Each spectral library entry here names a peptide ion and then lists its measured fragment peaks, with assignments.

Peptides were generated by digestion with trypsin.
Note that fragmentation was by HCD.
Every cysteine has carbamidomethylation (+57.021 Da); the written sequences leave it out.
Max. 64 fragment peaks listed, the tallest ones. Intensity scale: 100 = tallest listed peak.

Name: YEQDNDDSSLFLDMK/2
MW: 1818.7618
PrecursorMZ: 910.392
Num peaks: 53
157.061 20
200.140 20
202.087 17
210.026 12
213.088 10
220.075 32
228.135 22
229.120 13 LD internal
230.080 21 DN internal
240.098 12 EQ-H2O internal
244.094 28 QD internal
248.071 24
258.108 9 EQ internal
265.118 100 a(2)
278.154 99 y(2)
285.159 18
293.113 65 b(2)
325.150 10
341.111 14
362.139 10
376.191 18
393.184 85 y(3)
415.146 39
421.172 21 b(3)
456.140 13
489.273 9 LFLD internal
500.244 14
506.264 60 y(4)
528.235 16
536.200 14 b(4)
554.139 14
571.161 17
641.318 11
653.332 94 y(5)
755.323 48 y(13)-H2O 2+
766.417 36 y(6)
853.450 36 y(7)
857.902 13
924.475 12
940.486 45 y(8)
1014.512 19
1055.512 50 y(9)
1056.502 20
1170.532 50 y(10)
1284.573 49 y(11)
1325.538 14
1382.605 14
1399.609 66 y(12)
1400.593 25
1510.647 35 y(13)-NH3
1527.659 22 y(13)
1614.763 13
1615.761 17
Reliability: confident, 99%

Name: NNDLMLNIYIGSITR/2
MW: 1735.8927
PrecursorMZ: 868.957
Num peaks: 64
175.120 13 y(1)
183.150 100
184.072 13
195.041 7
201.124 11 SI internal
211.145 72
212.067 17 b(2)-NH3
227.104 14
228.135 10 LN internal
229.094 42 b(2)
230.079 8 ND internal
230.115 7
262.120 9
275.081 16
276.171 8 y(2)
294.182 13
310.069 9
310.215 20
313.191 7
327.095 16 b(3)-NH3
340.186 16
343.162 9 NDL internal
344.121 96 b(3)
360.168 7
375.204 10
376.219 25
407.263 9
412.184 11
429.209 8 a(4)
439.256 14
440.180 16 b(4)-NH3
457.204 34 b(4)
475.287 14
533.306 40 y(5)
571.220 8 b(5)-NH3
588.245 13 b(5)
646.388 26 y(6)
763.400 7
794.929 12
795.413 9
809.454 80 y(7)
922.544 30 y(8)
1036.581 89 y(9)
1082.573 22
1131.601 7
1132.626 7 y(10)-NH3
1138.590 7
1147.604 7
1149.663 99 y(10)
1190.566 12
1196.592 8
1197.123 10
1261.640 9 b(11)
1262.669 12
1280.705 85 y(11)
1349.703 11
1350.724 9
1359.719 7
1393.798 25 y(12)
1394.782 11
1491.770 7 y(13)-NH3
1508.792 19
1509.814 10
1525.803 12
Reliability: confident, 99%

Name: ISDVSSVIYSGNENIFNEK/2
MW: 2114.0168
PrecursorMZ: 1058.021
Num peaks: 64
173.129 6 a(2)
187.109 24 VS internal
201.124 12 b(2)
215.103 8 DV internal
228.135 7 NI internal
244.094 6 NE internal
256.130 22 VSS-H2O internal
258.146 7 y(2)-H2O
273.134 6
274.141 17 VSS internal
276.158 7 y(2)
282.182 9
298.140 22 b(3)-H2O
302.136 15 SDV internal
316.151 57 b(3)
353.147 6
369.214 13
371.156 20
373.170 9 y(3)-NH3
385.170 6
387.224 41 a(4)
389.171 18 SDVS internal
390.203 23 y(3)
415.221 22 b(4)
440.179 10
458.189 12
466.233 6
470.224 8
472.202 7
484.241 16 b(5)-H2O
502.247 8 b(5)
537.267 53 y(4)
539.248 13
553.262 17
557.256 33
571.274 25 b(6)-H2O
575.270 11
583.313 11
589.281 10 b(6)
598.249 6
615.279 9
650.357 19 y(5)
652.331 9
670.344 34 b(7)-H2O
688.360 20 b(7)
762.326 6
764.396 23 y(6)
778.336 9
874.392 6
893.442 8 y(7)
1007.483 13 y(8)
1047.484 6 y(9)-NH3
1064.500 48 y(9)
1134.509 10 y(10)-NH3
1151.531 69 y(10)
1296.584 6 y(11)-H2O
1297.574 12 y(11)-NH3
1314.598 100 y(11)
1410.661 11 y(12)-NH3
1427.691 82 y(12)
1526.754 14 y(13)
1613.784 20 y(14)
1700.836 21 y(15)
1701.828 29 y(15) M+1
Reliability: confident, 99%